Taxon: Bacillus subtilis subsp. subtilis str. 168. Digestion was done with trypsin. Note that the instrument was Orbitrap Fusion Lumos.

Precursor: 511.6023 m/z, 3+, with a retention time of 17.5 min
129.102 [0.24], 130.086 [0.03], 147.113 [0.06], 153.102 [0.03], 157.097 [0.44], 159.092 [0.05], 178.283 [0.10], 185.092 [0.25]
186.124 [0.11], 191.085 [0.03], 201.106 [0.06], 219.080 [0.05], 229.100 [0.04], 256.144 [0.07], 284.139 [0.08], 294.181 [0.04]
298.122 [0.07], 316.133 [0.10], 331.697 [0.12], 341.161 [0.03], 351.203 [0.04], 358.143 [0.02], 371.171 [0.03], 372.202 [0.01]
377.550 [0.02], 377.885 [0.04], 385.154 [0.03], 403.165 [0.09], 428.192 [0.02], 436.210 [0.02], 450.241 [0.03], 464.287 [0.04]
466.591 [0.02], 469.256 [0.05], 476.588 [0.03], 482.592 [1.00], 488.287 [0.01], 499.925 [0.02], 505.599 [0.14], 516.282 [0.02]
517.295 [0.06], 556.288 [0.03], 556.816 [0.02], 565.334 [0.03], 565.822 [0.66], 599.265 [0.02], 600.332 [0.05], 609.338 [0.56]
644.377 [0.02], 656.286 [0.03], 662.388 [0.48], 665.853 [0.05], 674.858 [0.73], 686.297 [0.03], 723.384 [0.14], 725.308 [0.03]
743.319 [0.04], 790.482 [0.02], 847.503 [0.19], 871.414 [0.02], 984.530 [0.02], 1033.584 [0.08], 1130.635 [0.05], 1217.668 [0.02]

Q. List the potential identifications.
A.
1. SPMSPWGKPTLGFK (confidence 0.99)

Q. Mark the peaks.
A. 147.113 is y1, 294.181 is y2, 351.203 is y3, 464.287 is y4, 565.334 is y5, 662.388 is y6, 331.697 is y6 2+, 790.482 is y7, 847.503 is y8, 1033.584 is y9, 517.295 is y9 2+, 1130.635 is y10, 565.822 is y10 2+, 1217.668 is y11, 609.338 is y11 2+, 674.858 is y12 2+, 450.241 is y12 3+, 723.384 is y13 2+, 482.592 is y13 3+, 185.092 is b2, 316.133 is b3, 403.165 is b4, 686.297 is b6, 743.319 is b7, 871.414 is b8, 436.210 is b8 2+, 129.102 is y1-H2O, 130.086 is y1-NH3, 644.377 is y6-H2O, 556.816 is y10-H2O 2+, 600.332 is y11-H2O 2+, 665.853 is y12-H2O 2+, 298.122 is b3-H2O, 385.154 is b4-H2O, 725.308 is b7-H2O, 157.097 is a2, 505.599 is prec-H2O 3+, 186.124 is int. GK, 191.085 is int. MS-CO, 201.106 is int. PM-CO, 219.080 is int. MS, 229.100 is int. PM, 256.144 is int. PW-CO, 284.139 is int. PW, 341.161 is int. PWG, 371.171 is int. SPW, 372.202 is int. WGK, 428.192 is int. SPWG, 469.256 is int. PWGK, 516.282 is int. PTLGF, 599.265 is int. PMSPW, 656.286 is int. PMSPWG, 159.092 is imm(W)